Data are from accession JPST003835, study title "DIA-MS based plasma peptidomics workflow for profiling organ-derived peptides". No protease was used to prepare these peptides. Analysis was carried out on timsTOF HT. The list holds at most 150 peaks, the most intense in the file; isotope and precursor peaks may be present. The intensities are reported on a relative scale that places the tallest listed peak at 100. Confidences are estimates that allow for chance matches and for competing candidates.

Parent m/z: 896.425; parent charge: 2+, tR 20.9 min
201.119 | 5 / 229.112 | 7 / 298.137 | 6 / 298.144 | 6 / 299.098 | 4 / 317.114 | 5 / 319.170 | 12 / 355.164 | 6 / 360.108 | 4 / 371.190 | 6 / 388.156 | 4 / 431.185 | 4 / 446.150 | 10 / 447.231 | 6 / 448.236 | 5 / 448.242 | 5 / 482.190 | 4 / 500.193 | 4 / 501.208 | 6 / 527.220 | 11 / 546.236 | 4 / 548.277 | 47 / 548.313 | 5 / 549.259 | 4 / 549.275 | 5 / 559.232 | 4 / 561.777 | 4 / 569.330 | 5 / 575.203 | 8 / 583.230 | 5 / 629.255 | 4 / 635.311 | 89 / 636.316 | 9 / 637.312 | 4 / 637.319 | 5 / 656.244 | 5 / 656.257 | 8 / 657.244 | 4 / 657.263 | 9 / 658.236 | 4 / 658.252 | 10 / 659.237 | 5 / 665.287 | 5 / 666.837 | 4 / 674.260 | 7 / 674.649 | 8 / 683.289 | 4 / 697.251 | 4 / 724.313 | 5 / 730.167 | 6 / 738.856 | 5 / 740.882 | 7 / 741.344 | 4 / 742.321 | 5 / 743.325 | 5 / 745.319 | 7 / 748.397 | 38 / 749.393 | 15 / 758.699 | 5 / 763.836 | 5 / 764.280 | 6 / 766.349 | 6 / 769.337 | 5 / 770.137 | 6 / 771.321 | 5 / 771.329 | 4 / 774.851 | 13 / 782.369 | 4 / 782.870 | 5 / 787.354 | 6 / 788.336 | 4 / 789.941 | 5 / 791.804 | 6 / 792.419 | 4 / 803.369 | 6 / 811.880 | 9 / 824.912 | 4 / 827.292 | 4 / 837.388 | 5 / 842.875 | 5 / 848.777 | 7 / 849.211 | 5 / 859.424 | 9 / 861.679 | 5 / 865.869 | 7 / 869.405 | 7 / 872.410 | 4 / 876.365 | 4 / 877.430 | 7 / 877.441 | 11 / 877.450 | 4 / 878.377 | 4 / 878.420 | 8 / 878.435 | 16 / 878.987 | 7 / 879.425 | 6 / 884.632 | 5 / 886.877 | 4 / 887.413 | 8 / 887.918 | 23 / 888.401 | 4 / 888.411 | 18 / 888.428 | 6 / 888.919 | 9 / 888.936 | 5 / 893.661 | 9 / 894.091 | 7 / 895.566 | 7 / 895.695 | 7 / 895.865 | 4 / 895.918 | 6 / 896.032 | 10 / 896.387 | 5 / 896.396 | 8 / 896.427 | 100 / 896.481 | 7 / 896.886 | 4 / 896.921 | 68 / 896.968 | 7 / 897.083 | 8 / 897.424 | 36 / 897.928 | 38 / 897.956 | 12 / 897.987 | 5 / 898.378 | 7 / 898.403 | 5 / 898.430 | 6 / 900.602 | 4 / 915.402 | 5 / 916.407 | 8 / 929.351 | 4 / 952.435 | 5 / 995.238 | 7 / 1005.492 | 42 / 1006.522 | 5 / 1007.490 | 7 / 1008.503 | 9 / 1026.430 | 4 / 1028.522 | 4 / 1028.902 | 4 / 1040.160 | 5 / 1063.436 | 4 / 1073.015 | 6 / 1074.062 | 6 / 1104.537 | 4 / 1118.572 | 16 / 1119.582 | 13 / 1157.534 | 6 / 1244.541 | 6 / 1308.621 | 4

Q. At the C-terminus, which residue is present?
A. Residue: arginine (R).

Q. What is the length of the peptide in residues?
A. 16 residues.

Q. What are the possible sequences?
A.
#1 EVSDNELQELSTQGSR	0.99

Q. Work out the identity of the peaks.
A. 298.14 is b3-H2O, 319.17 is y3, 371.19 is internal ELQ, 431.19 is b4, 446.15 is internal SDNE, 447.23 is y4, 527.22 is b5-H2O, 548.28 is y5, 549.28 is y5+i, 635.31 is y6, 636.32 is y6+i, 637.32 is y6+2i, 656.26 is b6-H2O, 674.26 is b6, 738.86 is y13²⁺, 748.40 is y7, 769.34 is b7-H2O, 782.37 is y14²⁺, 782.87 is y14²⁺+i, 787.35 is b7, 859.42 is y8-H2O, 877.44 is y8, 887.41 is precursor-H2O²⁺, 887.92 is precursor-NH3²⁺, 888.43 is precursor-NH3²⁺+i, 888.94 is precursor-NH3²⁺+2i, 896.43 is precursor²⁺, 896.92 is precursor²⁺+i, 897.42 is precursor²⁺+2i, 897.93 is precursor²⁺+3i, 898.38 is b8-NH3, 915.40 is b8, 1005.49 is y9, 1026.43 is b9-H2O, 1118.57 is y10, 1119.58 is y10+i, 1157.53 is b10, 1244.54 is b11

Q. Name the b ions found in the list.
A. b4, b6, b7, b8, b10 and b11.